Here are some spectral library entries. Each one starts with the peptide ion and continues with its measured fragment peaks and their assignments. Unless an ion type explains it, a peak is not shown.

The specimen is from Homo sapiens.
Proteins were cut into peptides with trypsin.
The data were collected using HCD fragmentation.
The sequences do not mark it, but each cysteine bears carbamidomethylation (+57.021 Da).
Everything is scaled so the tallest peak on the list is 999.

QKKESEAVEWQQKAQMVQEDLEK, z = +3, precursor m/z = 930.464
239.150 999 b2-H2O
240.134 977 b2-NH3
257.160 167 b2
258.145 384 y2-H2O
276.155 319 y2
373.134 123 int QED
389.240 352 y3
497.268 121 b4-NH3
504.265 336 y4
633.306 306 y5
715.346 141 y12-NH3++
744.338 123 y6-NH3
761.367 436 y6
778.884 124 y13-H2O++
827.419 119 b14-NH3++
845.075 112 y21+++
860.438 479 y7
880.932 119 y14++
882.453 392 b8-H2O
891.440 150 b15-NH3++
924.462 644 precursor-H2O+++
991.477 457 y8
1006.499 129 b17-NH3++
1011.505 359 b9-H2O
1012.498 407 b9-NH3
1030.504 152 y17++
1102.506 315 y9-NH3
1119.535 382 y9
1190.566 917 y10
1192.566 387 b20-NH3++
1198.578 307 b10-NH3
1267.124 342 y21++
1267.621 600 y21++ 13C
1318.665 351 y11
1325.645 114 b11-H2O
1429.712 283 y12-NH3
1446.714 319 y12
1760.878 110 y14
Probability: 0.99

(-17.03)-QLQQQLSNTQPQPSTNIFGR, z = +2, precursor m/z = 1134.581
175.120 48 y1
232.143 79 y2
257.126 220 int QQ
353.183 251 b3
370.209 54 int LQQ
379.211 151 y3
481.244 212 b4
592.276 71 b5-NH3
609.301 476 b5
722.388 460 b6
891.474 686 y8
1024.513 164 b9
1116.588 999 y10
1546.780 201 y14
Probability: 0.99

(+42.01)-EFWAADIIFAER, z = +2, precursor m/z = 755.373
144.065 239 a1
158.092 24 y1-NH3
159.092 839 immonium W
175.119 252 y1
201.087 20 int AE
219.113 24 int FA
227.175 19 int II
229.118 22 int DI
230.129 46 int WA-CO
258.108 72 int AAD
258.124 59 int WA
261.160 20 int IF
287.135 52 y2-NH3
291.134 999 a2
300.155 68 int ADI
301.118 104 b2-H2O
304.161 35 y2
306.160 32 int FW-CO
319.128 582 b2
329.161 20 int WAA
334.155 29 int FW
342.202 37 int DII
358.172 50 y3-NH3
375.198 83 y3
413.239 40 int ADII
444.188 46 int WAAD
477.213 33 a3
487.197 47 b3-H2O
505.210 87 b3
522.267 156 y4
558.234 28 b4-H2O
576.244 32 b4
635.351 201 y5
748.435 416 y6
846.436 24 y7-NH3
863.461 358 y7
934.499 618 y8
1005.536 959 y9
1191.615 408 y10
1338.679 21 y11
Probability: 0.99